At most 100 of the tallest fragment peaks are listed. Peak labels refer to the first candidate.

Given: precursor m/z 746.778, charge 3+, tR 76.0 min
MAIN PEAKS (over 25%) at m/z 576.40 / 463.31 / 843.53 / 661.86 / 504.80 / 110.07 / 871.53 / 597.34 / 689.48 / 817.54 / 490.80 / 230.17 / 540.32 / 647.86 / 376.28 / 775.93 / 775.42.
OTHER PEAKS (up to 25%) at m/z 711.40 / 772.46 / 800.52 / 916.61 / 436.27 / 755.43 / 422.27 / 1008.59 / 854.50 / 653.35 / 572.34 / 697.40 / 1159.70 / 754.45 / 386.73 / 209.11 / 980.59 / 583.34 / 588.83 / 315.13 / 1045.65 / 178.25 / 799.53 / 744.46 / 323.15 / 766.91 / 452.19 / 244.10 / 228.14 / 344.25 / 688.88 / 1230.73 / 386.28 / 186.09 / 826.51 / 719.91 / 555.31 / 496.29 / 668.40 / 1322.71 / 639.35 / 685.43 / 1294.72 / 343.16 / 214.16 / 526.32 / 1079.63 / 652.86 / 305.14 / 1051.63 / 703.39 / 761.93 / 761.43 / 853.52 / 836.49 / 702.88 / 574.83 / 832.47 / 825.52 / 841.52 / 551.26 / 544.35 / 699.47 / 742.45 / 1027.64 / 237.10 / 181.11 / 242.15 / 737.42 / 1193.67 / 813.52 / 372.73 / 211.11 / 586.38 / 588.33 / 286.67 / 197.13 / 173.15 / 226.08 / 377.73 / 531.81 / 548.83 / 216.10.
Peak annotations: [(110.07, "immonium H"), (181.11, "internal HA-28"), (186.09, "internal AN"), (209.11, "internal HA"), (214.16, "internal QI-28"), (216.10, "internal NE-28"), (226.08, "internal NE-18"), (228.14, "internal VQ"), (230.17, "whole tag"), (242.15, "internal QI"), (244.10, "internal NE"), (286.67, "b3^2"), (315.13, "internal ANE"), (323.15, "internal HAN"), (343.16, "internal NEV"), (376.28, "y1"), (377.73, "b5-18^2"), (386.28, "b1"), (386.73, "b5^2"), (436.27, "b6^2"), (452.19, "internal HANE"), (463.31, "y2"), (496.29, "b7-17^2"), (504.80, "b7^2"), (531.81, "b8-17^2"), (540.32, "b8^2"), (544.35, "a3"), (555.31, "b3-17"), (572.34, "b3"), (576.40, "y3"), (588.33, "b9-18^2"), (588.83, "b9-17^2"), (597.34, "b9^2"), (652.86, "b10-18^2"), (653.35, "b10-17^2"), (661.86, "b10^2"), (668.40, "b4-17"), (685.43, "b4"), (689.48, "y4"), (702.88, "b11-17^2"), (703.39, "b11-17^2+i"), (711.40, "b11^2"), (744.46, "a5"), (754.45, "b5-18"), (755.43, "b5-17"), (766.91, "b12-17^2"), (772.46, "b5"), (775.42, "b12^2"), (775.93, "b12^2+i"), (799.53, "y5-18"), (800.52, "y5-17"), (817.54, "y5"), (843.53, "a6"), (853.52, "b6-18"), (854.50, "b6-17"), (871.53, "b6"), (916.61, "y6"), (980.59, "a7"), (1008.59, "b7"), (1027.64, "y7-18"), (1045.65, "y7"), (1051.63, "a8"), (1079.63, "b8"), (1159.70, "y8"), (1193.67, "b9"), (1230.73, "y9"), (1294.72, "a10"), (1322.71, "b10")]
Best match: (tmt)-RGEISVHANEVQILSK(tmt) (prob. 0.99)
Calculated mass: 2237.2898 Da | Matched intensity: 85% | Neutral mass: 2237.312 Da

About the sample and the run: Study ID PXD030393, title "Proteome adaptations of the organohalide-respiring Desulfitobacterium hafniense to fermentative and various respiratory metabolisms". Derived from Desulfitobacterium hafniense DCB-2. The sample: strain: DCB-2; material: cells; extract: OFF-Gel peptide fraction; fraction: 09. Protease used: trypsin. Run on Orbitrap Fusion Lumos, fragmented with HCD.